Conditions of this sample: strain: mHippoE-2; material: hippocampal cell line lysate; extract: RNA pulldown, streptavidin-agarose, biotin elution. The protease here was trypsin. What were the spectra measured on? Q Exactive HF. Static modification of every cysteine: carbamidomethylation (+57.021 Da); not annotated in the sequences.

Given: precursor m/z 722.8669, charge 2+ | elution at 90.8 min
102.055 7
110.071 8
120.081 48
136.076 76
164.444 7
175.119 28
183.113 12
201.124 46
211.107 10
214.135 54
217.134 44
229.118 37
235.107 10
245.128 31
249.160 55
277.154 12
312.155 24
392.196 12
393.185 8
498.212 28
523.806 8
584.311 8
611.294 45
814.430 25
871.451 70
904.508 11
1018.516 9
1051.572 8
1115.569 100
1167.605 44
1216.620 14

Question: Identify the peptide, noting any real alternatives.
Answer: EVTPFFIIYCR
Confidence: near certain, 99%
Alternatives: nothing close

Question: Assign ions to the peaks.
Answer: y8 at 1115.57, Imm-Y at 136.08, y6 at 871.45, internal IY-CO at 249.16, Imm-F at 120.08, a2 at 201.12, y4 at 611.29, internal PF-CO at 217.13, b2 at 229.12, internal PF at 245.13, y3 at 498.21, y1 at 175.12, b3-H2O at 312.16, y9 at 1216.62, internal IY at 277.15, internal PFF at 392.20, b2-H2O at 211.11, y7 at 1018.52, a1 at 102.06

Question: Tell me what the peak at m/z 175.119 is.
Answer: m/z 175.119, ion y1, the last residue (R), charge 1+.

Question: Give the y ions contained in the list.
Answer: y1, y3, y4, y6, y7, y8 and y9.